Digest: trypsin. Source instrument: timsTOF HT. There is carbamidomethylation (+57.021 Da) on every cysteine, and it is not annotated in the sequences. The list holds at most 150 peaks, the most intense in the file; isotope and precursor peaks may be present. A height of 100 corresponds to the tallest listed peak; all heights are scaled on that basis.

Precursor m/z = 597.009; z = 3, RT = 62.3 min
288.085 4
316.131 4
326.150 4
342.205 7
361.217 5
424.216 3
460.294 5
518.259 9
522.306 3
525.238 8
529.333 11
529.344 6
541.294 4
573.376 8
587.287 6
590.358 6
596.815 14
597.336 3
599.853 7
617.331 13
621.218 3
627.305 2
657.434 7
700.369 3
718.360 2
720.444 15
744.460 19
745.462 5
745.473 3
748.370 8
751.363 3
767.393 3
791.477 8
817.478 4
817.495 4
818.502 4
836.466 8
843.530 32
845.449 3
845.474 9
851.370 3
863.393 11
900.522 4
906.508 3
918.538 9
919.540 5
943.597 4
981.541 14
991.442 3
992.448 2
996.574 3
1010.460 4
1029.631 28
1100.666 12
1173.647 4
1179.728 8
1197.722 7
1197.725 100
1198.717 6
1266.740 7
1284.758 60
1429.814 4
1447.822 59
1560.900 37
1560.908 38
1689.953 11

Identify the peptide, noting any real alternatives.
VEIYSPASVVSKPLATK (confident)

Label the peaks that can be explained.
529.333: y5, 657.434: y6, 744.460: y7, 843.530: y8, 1029.631: y10, 1100.666: y11, 1197.722: y12, 1284.758: y13, 1447.822: y14, 1560.900: y15, 1689.953: y16, 845.474: y16²⁺, 342.205: b3, 1179.728: y12-H2O, 590.358: y12-H2O²⁺, 1266.740: y13-H2O, 1429.814: y14-H2O, 836.466: y16-H2O²⁺, 745.462: y7 M+1, 1198.717: y12 M+1

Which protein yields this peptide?
Tail fiber protein (A0A6M4BD05, Pseudomonas phage), residues 34 to 50.

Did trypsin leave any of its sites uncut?
It has none.